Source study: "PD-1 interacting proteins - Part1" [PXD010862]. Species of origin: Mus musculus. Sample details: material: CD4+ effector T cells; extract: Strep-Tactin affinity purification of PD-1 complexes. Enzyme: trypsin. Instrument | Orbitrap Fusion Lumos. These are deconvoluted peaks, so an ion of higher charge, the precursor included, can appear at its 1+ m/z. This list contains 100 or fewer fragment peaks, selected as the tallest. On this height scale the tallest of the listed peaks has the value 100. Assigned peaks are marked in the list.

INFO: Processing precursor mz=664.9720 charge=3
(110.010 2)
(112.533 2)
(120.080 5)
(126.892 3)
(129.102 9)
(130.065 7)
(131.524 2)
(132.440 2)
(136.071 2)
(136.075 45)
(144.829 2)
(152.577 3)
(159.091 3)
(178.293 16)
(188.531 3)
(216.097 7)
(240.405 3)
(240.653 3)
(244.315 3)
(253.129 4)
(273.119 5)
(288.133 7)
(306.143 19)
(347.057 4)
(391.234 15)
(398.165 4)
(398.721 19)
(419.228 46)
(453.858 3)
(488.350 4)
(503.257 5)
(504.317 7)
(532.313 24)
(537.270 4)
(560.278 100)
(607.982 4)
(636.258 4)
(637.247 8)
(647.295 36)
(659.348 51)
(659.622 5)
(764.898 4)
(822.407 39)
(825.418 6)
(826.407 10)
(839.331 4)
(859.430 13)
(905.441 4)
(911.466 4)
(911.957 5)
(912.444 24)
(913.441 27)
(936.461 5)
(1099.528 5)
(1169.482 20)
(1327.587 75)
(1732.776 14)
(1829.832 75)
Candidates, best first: unassigned